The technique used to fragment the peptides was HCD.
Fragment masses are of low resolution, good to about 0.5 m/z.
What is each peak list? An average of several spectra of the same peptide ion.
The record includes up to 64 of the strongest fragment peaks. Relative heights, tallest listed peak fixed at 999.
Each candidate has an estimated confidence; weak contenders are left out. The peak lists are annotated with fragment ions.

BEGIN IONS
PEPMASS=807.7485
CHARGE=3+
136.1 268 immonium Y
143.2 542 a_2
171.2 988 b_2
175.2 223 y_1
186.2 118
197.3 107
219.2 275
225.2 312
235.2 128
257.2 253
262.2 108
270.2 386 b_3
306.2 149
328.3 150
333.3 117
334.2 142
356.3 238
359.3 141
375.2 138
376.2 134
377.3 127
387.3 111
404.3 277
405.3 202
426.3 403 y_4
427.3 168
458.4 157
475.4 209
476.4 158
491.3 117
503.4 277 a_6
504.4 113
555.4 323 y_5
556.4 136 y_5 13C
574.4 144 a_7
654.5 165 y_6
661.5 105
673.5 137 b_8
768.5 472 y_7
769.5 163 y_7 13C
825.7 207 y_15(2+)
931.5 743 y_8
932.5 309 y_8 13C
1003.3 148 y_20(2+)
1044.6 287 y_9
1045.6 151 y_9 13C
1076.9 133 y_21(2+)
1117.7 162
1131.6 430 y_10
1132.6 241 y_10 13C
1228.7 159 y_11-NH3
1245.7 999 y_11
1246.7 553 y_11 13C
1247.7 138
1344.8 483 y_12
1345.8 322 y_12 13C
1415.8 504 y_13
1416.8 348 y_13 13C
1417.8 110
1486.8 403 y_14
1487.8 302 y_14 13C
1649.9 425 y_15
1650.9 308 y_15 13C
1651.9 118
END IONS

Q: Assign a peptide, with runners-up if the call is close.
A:
1. VAVFGGAAVYAAVNSLYNVEGGHR, 0.99

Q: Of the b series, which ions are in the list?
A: b2, b3 and b8.

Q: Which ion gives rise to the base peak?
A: For m/z 1245.7, the assignment is y_11: the last 11 residues (NSLYNVEGGHR), charge 1+.

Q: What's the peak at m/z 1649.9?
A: The signal at m/z 1649.9 corresponds to y_15, namely the last 15 residues (YAAVNSLYNVEGGHR), charge 1+.

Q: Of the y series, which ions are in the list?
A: y1, y4, y5, y6, y7, y8, y9, y10, y11, y12, y13, y14, y15, y20 and y21.